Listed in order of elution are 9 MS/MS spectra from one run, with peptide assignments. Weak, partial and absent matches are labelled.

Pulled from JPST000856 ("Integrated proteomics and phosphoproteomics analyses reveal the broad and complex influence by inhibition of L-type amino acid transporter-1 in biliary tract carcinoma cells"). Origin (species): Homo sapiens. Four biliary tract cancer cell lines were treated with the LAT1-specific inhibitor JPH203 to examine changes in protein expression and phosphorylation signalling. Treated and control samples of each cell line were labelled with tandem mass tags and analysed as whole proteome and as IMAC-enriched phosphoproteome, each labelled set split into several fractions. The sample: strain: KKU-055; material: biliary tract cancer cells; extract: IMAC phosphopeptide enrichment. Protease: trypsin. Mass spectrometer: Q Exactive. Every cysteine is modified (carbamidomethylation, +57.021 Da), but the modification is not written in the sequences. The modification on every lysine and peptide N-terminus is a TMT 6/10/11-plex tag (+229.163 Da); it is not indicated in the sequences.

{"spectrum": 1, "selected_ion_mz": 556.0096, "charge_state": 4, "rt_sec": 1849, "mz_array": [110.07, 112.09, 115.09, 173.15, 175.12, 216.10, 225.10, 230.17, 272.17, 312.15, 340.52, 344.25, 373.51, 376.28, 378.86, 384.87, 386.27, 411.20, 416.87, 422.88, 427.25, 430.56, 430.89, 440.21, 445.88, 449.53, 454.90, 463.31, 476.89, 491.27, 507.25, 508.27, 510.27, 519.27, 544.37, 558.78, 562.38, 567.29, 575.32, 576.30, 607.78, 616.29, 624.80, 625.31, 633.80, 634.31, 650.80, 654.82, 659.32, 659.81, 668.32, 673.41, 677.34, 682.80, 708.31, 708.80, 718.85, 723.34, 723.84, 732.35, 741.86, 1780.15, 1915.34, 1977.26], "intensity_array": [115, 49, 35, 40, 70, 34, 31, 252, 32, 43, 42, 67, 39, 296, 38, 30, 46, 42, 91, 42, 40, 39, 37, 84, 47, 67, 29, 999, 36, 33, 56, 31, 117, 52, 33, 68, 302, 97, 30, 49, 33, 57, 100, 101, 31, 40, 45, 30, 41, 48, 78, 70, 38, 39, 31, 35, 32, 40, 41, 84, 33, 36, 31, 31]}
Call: RSRSHS[Phospho]DNDS[Phospho]QVSK (moderate); or RSRS[Phospho]HSDNDS[Phospho]QVSK (very weak); or RS[Phospho]RSHSDNDS[Phospho]QVSK (very weak)
Positional isomers that this scan does not fully resolve.
Source protein: Isoform 4 of Serine/arginine-rich splicing factor 10 (SRSF10, O75494-4)
Location: 155-168
Observed mass: 2220.009 Da
Annotation, taking the likeliest candidate:
110.07  immonium H
112.09  immonium R-NH3
225.10  int SH
230.17  tag ion
376.28  y1
386.27  b1
427.25  b5++
463.31  y2
519.27  b7-H3PO4++
544.37  y3-H2O
562.38  y3
576.30  b8-H3PO4++
633.80  b9-H3PO4++
634.31  b9-H3PO4++ isotope
673.41  y4-NH3
682.80  b9++

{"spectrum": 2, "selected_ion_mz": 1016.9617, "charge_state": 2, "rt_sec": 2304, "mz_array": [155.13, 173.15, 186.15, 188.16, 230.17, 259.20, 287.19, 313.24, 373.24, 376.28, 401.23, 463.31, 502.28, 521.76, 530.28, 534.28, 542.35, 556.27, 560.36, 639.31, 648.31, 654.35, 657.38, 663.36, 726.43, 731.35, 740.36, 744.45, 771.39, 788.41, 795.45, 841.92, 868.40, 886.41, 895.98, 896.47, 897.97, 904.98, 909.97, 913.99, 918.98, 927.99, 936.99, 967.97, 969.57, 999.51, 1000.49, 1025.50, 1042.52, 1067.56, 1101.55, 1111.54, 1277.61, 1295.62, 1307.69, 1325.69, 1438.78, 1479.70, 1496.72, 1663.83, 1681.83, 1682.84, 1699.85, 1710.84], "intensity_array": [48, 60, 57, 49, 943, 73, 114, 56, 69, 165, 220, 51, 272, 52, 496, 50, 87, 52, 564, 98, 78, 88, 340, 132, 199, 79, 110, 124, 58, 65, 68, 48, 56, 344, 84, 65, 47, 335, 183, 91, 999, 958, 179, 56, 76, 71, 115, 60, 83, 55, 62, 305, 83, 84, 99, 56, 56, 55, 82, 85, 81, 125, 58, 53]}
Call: GNEPGSDRS[Phospho]PS[Phospho]PSK (very strong)
Formula: C72[13C]8H133N21[15N]2O34P2
Bond coverage: 9 of 13
Source protein: Regulation of nuclear pre-mRNA domain-containing protein 2 (RPRD2, Q5VT52)
Location: 920-933
Observed mass: 2031.909 Da
Annotation:
230.17  tag ion
259.20  a1
287.19  b1
373.24  a2
376.28  y1
401.23  b2
463.31  y2
502.28  a3
521.76  b8++
530.28  b3
542.35  y3-H2O
556.27  b9-H3PO4++
560.36  y3
726.43  y5-H3PO4
771.39  b6
868.40  b7-H2O
886.41  b7
967.97  p-H3PO4++
1042.52  b8
1111.54  b9-H3PO4

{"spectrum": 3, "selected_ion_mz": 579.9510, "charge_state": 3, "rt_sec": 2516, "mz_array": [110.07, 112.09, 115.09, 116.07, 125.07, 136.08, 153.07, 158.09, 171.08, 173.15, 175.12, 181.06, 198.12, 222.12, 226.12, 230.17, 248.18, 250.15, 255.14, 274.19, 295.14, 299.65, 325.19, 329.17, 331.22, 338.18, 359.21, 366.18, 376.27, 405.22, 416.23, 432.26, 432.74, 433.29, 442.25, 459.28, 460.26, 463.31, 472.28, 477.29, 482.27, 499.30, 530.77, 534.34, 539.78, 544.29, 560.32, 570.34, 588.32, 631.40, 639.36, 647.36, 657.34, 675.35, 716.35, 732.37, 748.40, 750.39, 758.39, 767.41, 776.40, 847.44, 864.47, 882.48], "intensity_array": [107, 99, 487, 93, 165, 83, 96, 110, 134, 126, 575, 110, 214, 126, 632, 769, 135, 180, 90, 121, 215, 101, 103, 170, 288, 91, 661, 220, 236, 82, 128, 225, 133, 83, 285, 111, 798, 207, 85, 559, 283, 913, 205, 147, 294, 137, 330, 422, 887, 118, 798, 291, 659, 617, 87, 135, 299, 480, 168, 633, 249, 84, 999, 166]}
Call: ETQSTPQS[Phospho]APQVR (very strong)
Formula: C66[13C]4H118N20[15N]O28P
Bond coverage: 9 of 12
Source protein: Ras GTPase-activating protein nGAP (RASAL2, Q9UJF2)
Location: 751-763
Observed mass: 1736.831 Da
Annotation:
112.09  immonium R-NH3
158.09  y1-NH3
175.12  y1
198.12  int PQ-CO
226.12  int PQ
230.17  tag ion
250.15  y4++
274.19  y2
325.19  int PQV
331.22  a1
359.21  b1
432.26  a2
432.74  y8-H3PO4++
442.25  b2-H2O
460.26  b2
482.27  y4-NH3
499.30  y4
560.32  a3
570.34  y5
588.32  b3
639.36  y6-H3PO4
647.36  a4
657.34  b4-H2O
675.35  b4
748.40  a5
758.39  b5-H2O
767.41  y7-H3PO4
776.40  b5
864.47  y8-H3PO4

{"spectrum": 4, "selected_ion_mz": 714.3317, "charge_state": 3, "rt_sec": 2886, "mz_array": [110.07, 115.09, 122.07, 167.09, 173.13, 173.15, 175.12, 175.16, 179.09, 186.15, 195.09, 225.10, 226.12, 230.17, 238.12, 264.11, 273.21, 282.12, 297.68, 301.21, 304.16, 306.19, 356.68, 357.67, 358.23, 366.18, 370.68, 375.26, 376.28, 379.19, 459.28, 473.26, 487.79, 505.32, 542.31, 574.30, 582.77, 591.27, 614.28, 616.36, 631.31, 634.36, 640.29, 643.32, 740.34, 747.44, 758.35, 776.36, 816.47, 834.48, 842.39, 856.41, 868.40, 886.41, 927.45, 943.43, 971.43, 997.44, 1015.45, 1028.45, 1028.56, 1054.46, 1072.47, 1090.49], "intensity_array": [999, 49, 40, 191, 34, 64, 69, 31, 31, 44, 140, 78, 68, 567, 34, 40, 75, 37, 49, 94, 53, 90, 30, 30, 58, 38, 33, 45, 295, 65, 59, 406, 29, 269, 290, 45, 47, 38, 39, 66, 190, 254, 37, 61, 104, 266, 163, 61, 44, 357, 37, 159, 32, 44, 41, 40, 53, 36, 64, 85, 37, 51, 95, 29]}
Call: AGDTS[Phospho]DQEGHSLEEK (strong)
Formula: C79[13C]8H140N21[15N]2O37P
Bond coverage: 10 of 14
Source protein: ETS-related transcription factor Elf-4 (ELF4, Q99607)
Location: 147-161
Observed mass: 2139.973 Da
Annotation:
110.07  immonium H
167.09  int GH-CO
195.09  int GH
225.10  int HS
230.17  tag ion
264.11  int GHS-H2O
273.21  a1
282.12  int GHS
301.21  b1
358.23  b2
376.28  y1
473.26  b3
505.32  y2
574.30  b4
616.36  y3-H2O
634.36  y3
747.44  y4
758.35  b6-H3PO4
816.47  y5-H2O
834.48  y5
886.41  b7-H3PO4
1015.45  b8-H3PO4
1028.56  y7
1072.47  b9-H3PO4

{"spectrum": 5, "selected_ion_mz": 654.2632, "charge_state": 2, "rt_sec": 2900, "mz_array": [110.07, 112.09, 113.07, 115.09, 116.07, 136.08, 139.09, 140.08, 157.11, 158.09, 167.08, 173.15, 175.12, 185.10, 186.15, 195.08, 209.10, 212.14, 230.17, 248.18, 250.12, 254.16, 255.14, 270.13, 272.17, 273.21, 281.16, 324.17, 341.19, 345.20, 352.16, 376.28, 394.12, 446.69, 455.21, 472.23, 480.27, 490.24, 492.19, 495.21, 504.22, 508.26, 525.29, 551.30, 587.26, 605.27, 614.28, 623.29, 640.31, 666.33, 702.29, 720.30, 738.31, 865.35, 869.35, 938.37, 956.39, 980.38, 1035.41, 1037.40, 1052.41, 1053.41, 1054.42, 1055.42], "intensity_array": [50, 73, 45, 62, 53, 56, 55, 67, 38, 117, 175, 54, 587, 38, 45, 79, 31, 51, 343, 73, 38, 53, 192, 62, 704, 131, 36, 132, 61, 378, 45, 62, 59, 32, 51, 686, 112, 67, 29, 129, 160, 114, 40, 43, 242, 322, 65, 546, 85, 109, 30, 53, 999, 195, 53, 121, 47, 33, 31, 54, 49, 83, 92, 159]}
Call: DYDDMS[Phospho]PR (very strong)
Formula: C48[13C]4H80N12[15N]O22PS
Bond coverage: 7 of 7
Source protein: Heterogeneous nuclear ribonucleoprotein K (HNRNPK, P61978)
Location: 279-286
Observed mass: 1306.512 Da
Annotation:
112.09  immonium R-NH3
136.08  immonium Y
157.11  y1-H2O
158.09  y1-NH3
175.12  y1
230.17  tag ion
254.16  y2-H2O
255.14  y2-NH3
272.17  y2
341.19  y3-H3PO4
345.20  b1
394.12  int YDD
472.23  y4-H3PO4
480.27  a2
508.26  b2
587.26  y5-H3PO4
605.27  p-H3PO4++
623.29  b3
702.29  y6-H3PO4
720.30  b4-H2O
738.31  b4
865.35  y7-H3PO4
869.35  b5
938.37  b6-H3PO4

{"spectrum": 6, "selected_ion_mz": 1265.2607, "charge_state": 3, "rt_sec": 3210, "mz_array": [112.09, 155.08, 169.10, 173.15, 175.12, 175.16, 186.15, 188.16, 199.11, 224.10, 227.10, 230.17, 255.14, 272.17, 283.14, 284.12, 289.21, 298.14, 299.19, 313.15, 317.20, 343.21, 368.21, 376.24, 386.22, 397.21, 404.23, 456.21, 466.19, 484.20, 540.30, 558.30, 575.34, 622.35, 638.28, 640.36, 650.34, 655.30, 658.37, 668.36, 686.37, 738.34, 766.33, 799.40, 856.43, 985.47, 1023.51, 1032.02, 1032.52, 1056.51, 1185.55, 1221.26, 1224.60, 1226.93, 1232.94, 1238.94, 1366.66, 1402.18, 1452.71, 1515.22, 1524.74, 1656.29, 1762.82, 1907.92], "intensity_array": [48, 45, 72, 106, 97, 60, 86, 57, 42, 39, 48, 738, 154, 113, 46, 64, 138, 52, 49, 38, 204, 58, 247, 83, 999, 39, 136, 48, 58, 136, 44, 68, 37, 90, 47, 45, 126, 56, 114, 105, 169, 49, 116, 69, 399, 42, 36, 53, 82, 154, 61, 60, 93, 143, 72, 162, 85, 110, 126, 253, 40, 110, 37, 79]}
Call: SS[Phospho]PGQPEAGPEGAQERPSQAAPAVEAEGPGSSQAPR (strong)
Formula: C151[13C]4H247N47[15N]O61P
Bond coverage: 16 of 35
Source protein: Alpha-taxilin (TXLNA, P40222)
Location: 18-53
Observed mass: 3792.760 Da
Annotation:
112.09  immonium R-NH3
155.08  int PG
169.10  int AP
175.12  y1
199.11  int PE-CO
227.10  int PE
230.17  tag ion
255.14  y2-NH3
272.17  y2
283.14  int PGQ
284.12  int GPE
289.21  a1
298.14  int PEA
313.15  int PSQ
317.20  b1
343.21  y3
386.22  b2-H3PO4
397.21  int PAVE
456.21  a2
466.19  b2-H2O
484.20  b2
540.30  b4-H3PO4
558.30  y5
638.28  b4
668.36  b5-H3PO4
738.34  a5
766.33  b5
799.40  y8
856.43  y9
985.47  y10
1023.51  y21-NH3++
1032.02  y21++
1032.52  y21++ isotope
1056.51  y11
1185.55  y12
1224.60  y25++
1452.71  y15

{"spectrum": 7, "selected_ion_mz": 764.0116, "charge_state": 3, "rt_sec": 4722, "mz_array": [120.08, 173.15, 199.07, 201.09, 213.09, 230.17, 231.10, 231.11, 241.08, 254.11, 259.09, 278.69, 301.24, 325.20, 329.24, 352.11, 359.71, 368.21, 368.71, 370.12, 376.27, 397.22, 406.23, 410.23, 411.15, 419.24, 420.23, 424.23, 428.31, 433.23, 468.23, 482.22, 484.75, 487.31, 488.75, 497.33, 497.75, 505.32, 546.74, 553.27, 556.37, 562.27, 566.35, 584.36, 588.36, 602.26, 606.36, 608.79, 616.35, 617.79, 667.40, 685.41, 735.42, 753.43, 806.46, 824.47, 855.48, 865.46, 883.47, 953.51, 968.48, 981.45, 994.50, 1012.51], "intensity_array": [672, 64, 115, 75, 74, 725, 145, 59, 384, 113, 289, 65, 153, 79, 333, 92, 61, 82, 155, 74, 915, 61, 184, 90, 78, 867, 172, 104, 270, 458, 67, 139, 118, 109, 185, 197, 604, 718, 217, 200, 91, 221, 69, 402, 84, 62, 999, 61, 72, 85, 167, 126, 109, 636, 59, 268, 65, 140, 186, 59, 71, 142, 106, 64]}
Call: VVS[Phospho]STS[Phospho]EEEEAFTEK (moderate); or VVSS[Phospho]TS[Phospho]EEEEAFTEK (very weak)
Positional isomers that this scan does not fully resolve.
Source protein: Oxidation resistance protein 1 (OXR1, Q8N573)
Location: 199-213
Observed mass: 2289.013 Da
Annotation, taking the likeliest candidate:
120.08  immonium F
201.09  int EA
213.09  int TE-H2O
230.17  tag ion
231.10  int TE
241.08  int EE-H2O
259.09  int EE
301.24  a1
329.24  b1
368.21  y4-H2O++
376.27  y1
428.31  b2
487.31  y2-H2O
497.33  b3-H3PO4
505.32  y2
584.36  b4-H3PO4
588.36  y3-H2O
606.36  y3
685.41  b5-H3PO4
735.42  y4-H2O
753.43  y4
806.46  y5-H2O
824.47  y5
953.51  y6
981.45  b7-H3PO4

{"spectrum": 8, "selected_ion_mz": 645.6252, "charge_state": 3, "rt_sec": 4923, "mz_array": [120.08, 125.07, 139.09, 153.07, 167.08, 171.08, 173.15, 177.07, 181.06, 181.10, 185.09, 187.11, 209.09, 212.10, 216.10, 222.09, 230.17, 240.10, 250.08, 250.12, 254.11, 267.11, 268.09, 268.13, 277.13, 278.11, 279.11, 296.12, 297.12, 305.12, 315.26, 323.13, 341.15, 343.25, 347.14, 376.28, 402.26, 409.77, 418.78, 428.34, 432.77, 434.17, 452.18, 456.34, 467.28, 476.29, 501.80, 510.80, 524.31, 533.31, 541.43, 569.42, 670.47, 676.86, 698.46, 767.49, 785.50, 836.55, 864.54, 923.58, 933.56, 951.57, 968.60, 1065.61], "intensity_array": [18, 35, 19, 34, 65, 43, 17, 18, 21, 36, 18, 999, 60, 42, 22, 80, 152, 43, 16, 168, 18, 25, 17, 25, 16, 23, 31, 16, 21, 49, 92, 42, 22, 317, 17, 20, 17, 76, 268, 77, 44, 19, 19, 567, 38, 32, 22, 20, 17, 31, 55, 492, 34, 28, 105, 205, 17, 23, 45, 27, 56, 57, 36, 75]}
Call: LIIES[Phospho]PSNTSS[Phospho]TEPA (very weak); or LIIES[Phospho]PSNTS[Phospho]STEPA (very weak); or LIIES[Phospho]PSNTSST[Phospho]EPA (very weak); or LIIES[Phospho]PSNT[Phospho]SSTEPA (very weak)
Positional isomers that this scan does not fully resolve.
Source protein: Coilin (COIL, P38432)
Location: 562-576
Observed mass: 1933.854 Da
Annotation, taking the likeliest candidate:
167.08  int PS-H2O
185.09  int PS
187.11  y2
216.10  int NT
230.17  tag ion
315.26  a1
343.25  b1
428.34  a2
456.34  b2
541.43  a3
569.42  b3
670.47  a4
698.46  b4
767.49  b5-H3PO4
864.54  b6-H3PO4
951.57  b7-H3PO4
1065.61  b8-H3PO4

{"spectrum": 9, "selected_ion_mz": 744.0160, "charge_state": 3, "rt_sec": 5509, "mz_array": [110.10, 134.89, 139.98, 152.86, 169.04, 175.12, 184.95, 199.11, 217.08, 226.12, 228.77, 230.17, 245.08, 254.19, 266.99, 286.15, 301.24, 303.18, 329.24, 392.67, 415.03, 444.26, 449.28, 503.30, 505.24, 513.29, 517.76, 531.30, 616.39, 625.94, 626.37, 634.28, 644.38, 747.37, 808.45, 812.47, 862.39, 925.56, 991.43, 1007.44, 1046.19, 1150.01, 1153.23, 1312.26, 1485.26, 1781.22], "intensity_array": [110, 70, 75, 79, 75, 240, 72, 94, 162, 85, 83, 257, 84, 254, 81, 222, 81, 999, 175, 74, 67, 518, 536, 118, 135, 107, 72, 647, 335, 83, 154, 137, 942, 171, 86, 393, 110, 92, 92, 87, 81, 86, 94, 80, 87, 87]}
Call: VDSLVS[Phospho]LSEEDLESDQR (strong); or VDSLVSLS[Phospho]EEDLESDQR (very weak)
Positional isomers that this scan does not fully resolve.
Formula: C86[13C]4H150N22[15N]O40P
Bond coverage: 11 of 16
Source protein: A-kinase anchor protein 13 (AKAP13, Q12802)
Location: 1640-1656
Observed mass: 2229.026 Da
Annotation, taking the likeliest candidate:
175.12  y1
217.08  int SE
230.17  tag ion
245.08  int ED
286.15  y2-NH3
301.24  a1
303.18  y2
329.24  b1
444.26  b2
503.30  a3
505.24  y4
513.29  b3-H2O
531.30  b3
616.39  a4
626.37  b4-H2O
634.28  y5
644.38  b4
747.37  y6
812.47  b6-H3PO4
862.39  y7
925.56  b7-H3PO4
991.43  y8